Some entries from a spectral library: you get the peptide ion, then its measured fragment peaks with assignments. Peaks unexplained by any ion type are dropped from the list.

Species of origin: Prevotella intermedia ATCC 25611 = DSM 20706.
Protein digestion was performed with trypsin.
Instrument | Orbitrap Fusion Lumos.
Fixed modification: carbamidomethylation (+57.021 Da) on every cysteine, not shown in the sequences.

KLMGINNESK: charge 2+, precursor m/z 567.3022
84.080 28 imm. K-17
86.096 5 imm. L/I
101.107 8 a1
102.054 2 imm. E
104.052 2 imm. M
129.102 99 y1-18
130.086 4 y1-17
147.112 11 y1
214.191 3 a2
216.134 4 y2-18
224.175 7 b2-18
225.159 8 b2-17
229.091 2 internal NN
234.144 27 y2
242.186 12 b2
285.154 1 internal GIN
302.152 2 internal LMG
345.176 3 y3-18
345.231 1 a3
355.216 6 b3-18
356.199 2 b3-17
358.135 4 internal NNE
363.187 2 y3
373.226 7 b3
416.194 1 internal MGIN
437.708 1 y8-18^2
460.205 2 y4-17
477.229 7 y4
515.338 2 a5
543.332 5 b5
558.299 5 prec-18^2
558.791 16 prec-17^2
574.246 3 y5-17
591.273 15 y5
657.374 2 b6
704.358 8 y6
743.368 8 y7-18
761.379 46 y7
771.419 4 b7
872.467 2 a8
874.407 10 y8-18
875.399 10 y8-17
883.437 3 b8-17
892.419 100 y8
900.461 11 b8
970.466 2 b9-17
987.495 5 b9
988.486 7 y9-17
1005.503 47 y9
Certainty: high